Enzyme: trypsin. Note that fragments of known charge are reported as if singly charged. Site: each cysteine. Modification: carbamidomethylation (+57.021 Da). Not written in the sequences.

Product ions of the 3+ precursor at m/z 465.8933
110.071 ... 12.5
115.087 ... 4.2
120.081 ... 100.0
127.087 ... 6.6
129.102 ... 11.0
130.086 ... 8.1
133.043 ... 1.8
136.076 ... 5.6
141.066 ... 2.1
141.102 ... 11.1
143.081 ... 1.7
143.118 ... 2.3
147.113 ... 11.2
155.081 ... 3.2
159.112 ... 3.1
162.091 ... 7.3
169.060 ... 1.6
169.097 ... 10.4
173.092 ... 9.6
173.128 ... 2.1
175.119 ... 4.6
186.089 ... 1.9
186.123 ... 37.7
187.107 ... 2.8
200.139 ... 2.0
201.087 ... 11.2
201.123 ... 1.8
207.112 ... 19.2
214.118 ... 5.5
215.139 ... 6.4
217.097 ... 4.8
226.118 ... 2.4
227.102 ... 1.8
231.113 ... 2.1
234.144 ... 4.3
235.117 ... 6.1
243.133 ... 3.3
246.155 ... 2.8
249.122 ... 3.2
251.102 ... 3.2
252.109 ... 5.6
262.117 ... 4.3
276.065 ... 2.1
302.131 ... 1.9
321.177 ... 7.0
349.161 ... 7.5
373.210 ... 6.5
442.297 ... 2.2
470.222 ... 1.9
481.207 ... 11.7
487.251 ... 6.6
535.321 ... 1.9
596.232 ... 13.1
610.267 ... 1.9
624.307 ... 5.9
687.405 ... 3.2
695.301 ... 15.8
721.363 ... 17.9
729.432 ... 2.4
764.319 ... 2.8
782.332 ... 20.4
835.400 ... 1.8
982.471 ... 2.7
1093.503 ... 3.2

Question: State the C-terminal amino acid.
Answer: K, that is, lysine.

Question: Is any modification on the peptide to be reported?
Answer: No, nothing to report.

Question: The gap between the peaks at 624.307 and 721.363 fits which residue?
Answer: The residue matching the gap of 97.056 is proline (P), residue mass 97.053.

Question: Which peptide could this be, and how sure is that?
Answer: NVAEFNPHNPEK
Estimated confidence: 99%
Alternatives: none in contention

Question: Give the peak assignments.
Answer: 120.081 -> imm(F), 186.123 -> a2, 721.363 -> y6, 110.071 -> imm(H), 201.087 -> internal-AE, 147.113 -> y1, 129.102 -> y1-H2O, 173.092 -> internal-AE-CO, 130.086 -> y1-NH3, 349.161 -> internal-NPH, 487.251 -> y4, 373.210 -> y3, 235.117 -> internal-PH, 624.307 -> y5, 252.109 -> internal-HN, 214.118 -> b2, 262.117 -> internal-FN, 1093.503 -> y9-H2O, 187.107 -> y3(2+), 982.471 -> y8, 470.222 -> y4-NH3, 835.400 -> y7, 227.102 -> internal-PE